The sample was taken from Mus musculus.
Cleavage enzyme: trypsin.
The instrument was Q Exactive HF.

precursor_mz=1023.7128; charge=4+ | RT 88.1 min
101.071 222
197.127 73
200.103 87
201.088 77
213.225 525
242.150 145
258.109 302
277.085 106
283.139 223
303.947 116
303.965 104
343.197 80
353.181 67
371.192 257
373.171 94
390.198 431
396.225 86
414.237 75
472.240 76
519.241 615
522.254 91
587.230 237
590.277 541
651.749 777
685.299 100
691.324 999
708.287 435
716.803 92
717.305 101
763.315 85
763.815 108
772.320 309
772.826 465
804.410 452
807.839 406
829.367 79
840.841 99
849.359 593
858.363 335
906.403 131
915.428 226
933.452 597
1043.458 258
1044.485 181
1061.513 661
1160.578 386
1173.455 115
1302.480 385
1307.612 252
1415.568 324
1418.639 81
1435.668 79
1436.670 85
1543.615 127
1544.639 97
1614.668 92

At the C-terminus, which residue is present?
K, that is, lysine.

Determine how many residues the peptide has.
Residue count: 35.

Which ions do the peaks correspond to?
390.198 is y3 +NEK | 519.241 is y4 +E | 590.277 is y5 +A | 691.324 is y6 +T | 804.410 is y7 +L | 933.452 is y8 +E | 1061.513 is y9 +Q | 1160.578 is y10 +V | 1307.612 is y11 +M[+15.9949] | 1435.668 is y12 +Q | 277.085 is b2 +M[+15.9949]E | 1173.455 is b10 | 587.230 is b10++ | 1302.480 is b11 +E | 651.749 is b11++ | 1415.568 is b12 +L | 708.287 is b12++ | 772.320 is b13++ +Q | 1614.668 is b14 +A | 807.839 is b14++ | 858.363 is b15++ +T | 1043.458 is b18++ +LQE | 373.171 is y3-NH3 | 1044.485 is y9-NH3 | 522.254 is y9-H2O++ | 1418.639 is y12-NH3 | 763.315 is b13-H2O++ | 849.359 is b15-H2O++ | 200.103 is QA internal | 201.088 is AE internal | 242.150 is LQ internal | 258.109 is QE internal | 343.197 is TLQ internal | 353.181 is ELQ-H2O internal | 371.192 is ELQ internal | 414.237 is LQAT internal | 472.240 is TLQE internal | 101.071 is imm(Q) | 763.815 is b13-H2O++ M+1 | 772.826 is b13++ M+1 | 1436.670 is y12 M+1

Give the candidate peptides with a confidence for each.
M[+15.9949]EENQHSTAEELQATLQELSDQQQM[+15.9949]VQELTAENEK (very strong, 99%)

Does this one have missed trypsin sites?
The peptide contains none.

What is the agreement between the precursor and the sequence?
The deviation from the calculated m/z of 1023.7128 is 0.0 ppm.

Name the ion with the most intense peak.
The signal at m/z 691.324 corresponds to y6, namely the last 6 residues (TAENEK), charge 1+.